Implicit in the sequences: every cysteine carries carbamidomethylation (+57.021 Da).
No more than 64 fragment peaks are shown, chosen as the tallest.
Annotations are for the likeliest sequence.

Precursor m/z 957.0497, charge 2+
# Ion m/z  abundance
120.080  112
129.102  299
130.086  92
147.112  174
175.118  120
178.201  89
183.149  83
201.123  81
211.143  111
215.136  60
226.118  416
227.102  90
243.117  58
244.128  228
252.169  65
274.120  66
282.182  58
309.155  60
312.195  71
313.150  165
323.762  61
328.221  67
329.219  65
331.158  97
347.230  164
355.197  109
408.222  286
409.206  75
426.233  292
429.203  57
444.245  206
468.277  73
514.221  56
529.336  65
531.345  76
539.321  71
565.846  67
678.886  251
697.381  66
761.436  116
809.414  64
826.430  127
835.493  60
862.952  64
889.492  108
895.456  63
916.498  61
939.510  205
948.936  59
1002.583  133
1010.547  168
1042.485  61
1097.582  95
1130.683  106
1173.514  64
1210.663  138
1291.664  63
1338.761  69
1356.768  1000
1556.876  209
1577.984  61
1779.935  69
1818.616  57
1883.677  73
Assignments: y1 147.112, y3 347.230, y5 531.345, y7 761.436, y8 889.492, y9 1002.583, y10 1130.683, y10 2+ 565.846, y12 1356.768, y12 2+ 678.886, y14 1556.876, y15 2+ 835.493, b3 244.128, b5 444.245, y1-H2O 129.102, y1-NH3 130.086, y3-H2O 329.219, y12-H2O 1338.761, b3-H2O 226.118, b5-H2O 426.233, b6-H2O 539.321, int LP-CO 183.149, int IS 201.123, int LP 211.143, int PE 227.102, int PEK 355.197, int LPEK 468.277, int PEKLQT 697.381
Top hit: GSVISLPEKLQTELASLK [almost certain, 99%]
PTMs: none
Elemental formula: C85H149N21O28
Theoretical neutral mass: 1912.0881 Da
Share of listed intensity explained: 60%
Neutral mass: 1912.085 Da

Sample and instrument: Recorded for this sample: run type: standard. Fragmentation: HCD. These are synthetic peptides, not a digest.